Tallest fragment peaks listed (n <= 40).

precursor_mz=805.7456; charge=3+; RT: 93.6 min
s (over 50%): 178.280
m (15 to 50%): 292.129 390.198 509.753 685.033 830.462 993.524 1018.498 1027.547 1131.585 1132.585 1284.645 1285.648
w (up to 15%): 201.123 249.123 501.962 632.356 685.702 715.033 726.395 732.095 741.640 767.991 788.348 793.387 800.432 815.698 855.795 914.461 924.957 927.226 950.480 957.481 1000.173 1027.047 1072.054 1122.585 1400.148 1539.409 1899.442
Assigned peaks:
- 390.198: y3
- 509.753: b9^2
- 793.387: b13^2
- 830.462: y7
- 957.481: y16-NH3^2
- 993.524: y8
- 1018.498: b9
- 1131.585: b10
- 1132.585: b10 M+1
- 1284.645: y10
- 1285.648: y10 M+1
Proposed sequence: HLFSFSELGIYQYLDVLNEK
How sure: 90%
PTMs: none | Elemental formula: C114H167N25O33 | Theoretical neutral mass: 2414.2158 Da | Mass error: -0.3 ppm | Bonds covered: 5 of 19 | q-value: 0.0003 | Protein match: DNA-binding transcriptional activator AdeR (adeR, P71073) | Position in protein: 315-334 | Measured neutral mass: 2414.215 Da | Residues whose order the peaks leave open: H1-G9, Y11-Q12, L14-L17, N18-K20

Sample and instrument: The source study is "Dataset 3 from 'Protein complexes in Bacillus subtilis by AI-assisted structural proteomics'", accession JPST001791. Source organism: Bacillus subtilis subsp. subtilis str. 168. Sample details: strain: 168; material: cells, soluble proteome; treatment: in-cell crosslinking with DSSO; extract: crosslinked peptides enriched by cation exchange and size exclusion chromatography. Proteolysis: trypsin. Acquisition was done on Orbitrap Fusion Lumos.